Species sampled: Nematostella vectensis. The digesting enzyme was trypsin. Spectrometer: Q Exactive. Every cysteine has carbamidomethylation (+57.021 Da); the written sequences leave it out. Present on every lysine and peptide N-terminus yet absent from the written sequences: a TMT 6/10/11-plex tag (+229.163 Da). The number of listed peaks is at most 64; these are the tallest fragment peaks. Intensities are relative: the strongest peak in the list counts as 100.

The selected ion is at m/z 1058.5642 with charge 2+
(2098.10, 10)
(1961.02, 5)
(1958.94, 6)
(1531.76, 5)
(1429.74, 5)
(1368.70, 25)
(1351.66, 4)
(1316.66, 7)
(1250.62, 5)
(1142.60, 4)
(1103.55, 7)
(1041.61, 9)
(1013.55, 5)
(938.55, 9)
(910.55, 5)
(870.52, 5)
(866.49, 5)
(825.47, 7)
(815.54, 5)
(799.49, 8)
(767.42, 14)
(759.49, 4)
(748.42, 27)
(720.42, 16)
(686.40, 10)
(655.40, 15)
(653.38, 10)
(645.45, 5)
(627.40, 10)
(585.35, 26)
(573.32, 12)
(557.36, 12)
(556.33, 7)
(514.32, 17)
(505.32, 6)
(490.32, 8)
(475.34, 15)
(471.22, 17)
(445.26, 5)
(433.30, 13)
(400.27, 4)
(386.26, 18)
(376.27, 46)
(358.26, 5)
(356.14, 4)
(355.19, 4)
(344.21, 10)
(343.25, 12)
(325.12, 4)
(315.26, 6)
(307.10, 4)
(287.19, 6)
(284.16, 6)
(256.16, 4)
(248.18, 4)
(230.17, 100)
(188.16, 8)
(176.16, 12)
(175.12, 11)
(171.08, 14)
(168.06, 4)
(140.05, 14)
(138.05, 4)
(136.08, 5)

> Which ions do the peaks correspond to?
whole tag 230.17, y1+ 376.27, b5+ 748.42, b4+ 585.35, y9+ 1368.70, b3+ 514.32, a5+ 720.42, y4+ 767.42, b1+ 343.25, a4+ 557.36, y3+ 653.38, y2+ 490.32, b8+ 1103.55, a1+ 315.26, y1-H2O+ 358.26, b9+ 1250.62, imm. Y 136.08, y6+ 1013.55, y5+ 866.49, y10+ 1531.76, b2+ 400.27, y7+ 1142.60, y9-NH3+ 1351.66, int. PEE 356.14

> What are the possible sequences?
1. LGNAYPEEFVNYNK	99%